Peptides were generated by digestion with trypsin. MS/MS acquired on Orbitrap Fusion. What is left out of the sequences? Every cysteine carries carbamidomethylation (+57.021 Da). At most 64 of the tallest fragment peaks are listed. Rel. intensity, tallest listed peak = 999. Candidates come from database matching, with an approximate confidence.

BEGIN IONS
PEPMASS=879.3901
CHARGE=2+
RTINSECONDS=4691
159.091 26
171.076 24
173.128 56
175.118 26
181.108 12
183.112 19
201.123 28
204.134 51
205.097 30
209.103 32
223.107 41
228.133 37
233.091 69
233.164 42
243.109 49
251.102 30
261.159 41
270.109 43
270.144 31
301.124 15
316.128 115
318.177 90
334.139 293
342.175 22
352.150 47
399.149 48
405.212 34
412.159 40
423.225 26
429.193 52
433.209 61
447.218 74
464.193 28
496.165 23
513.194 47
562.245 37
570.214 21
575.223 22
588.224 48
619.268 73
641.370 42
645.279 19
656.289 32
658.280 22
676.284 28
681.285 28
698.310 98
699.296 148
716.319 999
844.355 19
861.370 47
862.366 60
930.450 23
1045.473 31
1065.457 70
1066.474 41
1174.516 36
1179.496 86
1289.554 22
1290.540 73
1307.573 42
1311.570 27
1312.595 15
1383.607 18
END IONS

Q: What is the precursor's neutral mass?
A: Using (m/z − 1.00728) × 2, the mass is 1756.766 Da.

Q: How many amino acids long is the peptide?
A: It has 15 residues.

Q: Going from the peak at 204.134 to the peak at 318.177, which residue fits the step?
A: Measured gap 114.043 versus residue mass 114.043: a match to asparagine (N).

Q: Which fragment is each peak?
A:
- 716.319: y7
- 334.139: b3-H2O
- 699.296: y7-NH3
- 698.310: y7-H2O
- 318.177: y3
- 1179.496: y10
- 447.218: y4
- 619.268: y6
- 1290.540: y11-NH3
- 1065.457: y9
- 233.091: b2-H2O
- 433.209: b4-H2O
- 862.366: b7-NH3
- 173.128: int(TV-CO)
- 204.134: y2
- 243.109: int(QN)
- 399.149: int(PGDE)
- 861.370: y8-H2O
- 352.150: b3
- 513.194: int(PGDEN)
- 270.109: int(PGD)
- 1307.573: y11
- 223.107: a2
- 228.133: int(VQ)
- 562.245: y5
- 251.102: b2
- 201.123: int(TV)
- 464.193: int(NWY)
- 676.284: b6-NH3
- 1311.570: b11
- 159.091: W immonium
- 1289.554: y11-H2O
- 342.175: int(VQN)
- 570.214: int(PGDENG)
- 645.279: y11-H2O 2+
- 183.112: int(TV-H2O)

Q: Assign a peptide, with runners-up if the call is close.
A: YSTVQNWYPGDENGK (99%)
Likely also present: LFLAHEDCEPAGLGAR, 2+, precursor 878.42. Ions: y1 175.118, b2 261.159, y7 641.370, y9 930.450, y10 1045.473, y11 1174.516